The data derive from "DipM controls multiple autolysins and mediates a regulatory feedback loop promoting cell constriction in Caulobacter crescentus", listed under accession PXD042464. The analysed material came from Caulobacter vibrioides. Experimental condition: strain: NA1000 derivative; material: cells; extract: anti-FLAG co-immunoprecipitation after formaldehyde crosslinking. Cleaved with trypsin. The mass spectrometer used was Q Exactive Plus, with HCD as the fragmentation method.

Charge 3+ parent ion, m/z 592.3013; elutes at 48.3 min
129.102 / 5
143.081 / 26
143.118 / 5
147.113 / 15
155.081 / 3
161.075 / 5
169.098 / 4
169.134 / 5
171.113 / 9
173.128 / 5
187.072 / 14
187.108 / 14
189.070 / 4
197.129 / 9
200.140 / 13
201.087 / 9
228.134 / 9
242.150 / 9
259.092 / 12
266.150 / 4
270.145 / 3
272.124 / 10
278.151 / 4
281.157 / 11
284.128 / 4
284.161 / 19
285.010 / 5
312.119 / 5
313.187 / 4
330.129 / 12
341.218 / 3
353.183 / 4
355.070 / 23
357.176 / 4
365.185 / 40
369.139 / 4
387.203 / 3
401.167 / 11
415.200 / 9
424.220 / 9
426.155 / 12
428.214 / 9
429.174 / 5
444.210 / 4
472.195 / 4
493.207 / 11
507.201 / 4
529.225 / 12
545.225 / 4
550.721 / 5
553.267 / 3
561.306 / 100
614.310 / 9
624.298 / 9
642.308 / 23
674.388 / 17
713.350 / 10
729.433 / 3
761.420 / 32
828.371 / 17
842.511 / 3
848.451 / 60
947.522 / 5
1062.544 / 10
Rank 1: AAEEAGLADVSSLPVSMK 99%
Mods: none; Mass error: +0.1 ppm; Bonds covered: 14 of 17; Source protein: Aconitate hydratase (acnA, A0A0H3CE29); Residues: 27-44; Species: Caulobacter vibrioides; Observed mass: 1773.882 Da; Residues whose order the peaks leave open: A5-G6, P14-V15
Fragment annotation: 129.10 y1-H2O; 143.08 b2; 143.12 internal GL-CO; 147.11 y1; 169.10 internal VS-H2O; 169.13 internal PV-CO; 171.11 internal GL; 187.07 internal AD; 187.11 internal VS; 197.13 internal PV; 201.09 internal AE; 242.15 internal AGL; 259.09 internal EE; 266.15 internal PVS-H2O; 272.12 b3; 278.15 y2; 281.16 y5++; 284.16 internal PVS; 312.12 internal AEE-H2O; 313.19 internal AGLA; 330.13 internal AEE; 357.18 internal GLAD; 365.19 y3; 401.17 b4; 415.20 internal PVSM; 529.23 b6; 561.31 y5; 614.31 a7; 624.30 b7-H2O; 642.31 b7; 674.39 y6; 713.35 b8; 761.42 y7; 828.37 b9; 848.45 y8; 947.52 y9; 1062.54 y10